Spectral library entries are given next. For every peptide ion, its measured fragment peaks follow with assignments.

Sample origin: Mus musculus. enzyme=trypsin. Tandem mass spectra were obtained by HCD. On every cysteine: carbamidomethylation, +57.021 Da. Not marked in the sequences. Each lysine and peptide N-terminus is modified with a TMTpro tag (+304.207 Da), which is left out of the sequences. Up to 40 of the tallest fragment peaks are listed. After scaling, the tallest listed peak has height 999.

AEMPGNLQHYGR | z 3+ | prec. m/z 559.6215
155.081 <67> (internal PG)
175.119 <83> (y1)
224.103 <57>
232.140 <139> (y2)
241.129 <50>
266.635 <134> (y4++)
269.125 <226> (internal PGN)
321.659 <52>
322.150 <51> (y5-NH3++)
376.251 <162> (b1)
382.209 <48> (internal PGNL)
387.207 <55> (y6++)
395.204 <269> (y3)
444.228 <46> (y7++)
477.300 <52> (a2)
505.294 <759> (b2)
509.272 <69>
512.752 <80> (y9-NH3++)
521.265 <294> (y9++)
532.263 <517> (y4)
553.946 <147> (precursor-NH3+++)
608.340 <122> (a3)
635.332 <56>
636.335 <999> (b3)
642.308 <53>
643.294 <94> (y5-NH3)
660.321 <413> (y5)
670.305 <68>
758.862 <45>
773.406 <198> (y6)
790.409 <187> (b5)
887.448 <116> (y7)
904.452 <334> (b6)
927.442 <60> (y8-NH3)
944.470 <263> (y8)
955.438 <65>
1017.536 <87> (b7)
1024.495 <108> (y9-NH3)
1041.522 <443> (y9)
1145.595 <80> (b8)
P(correct): 0.99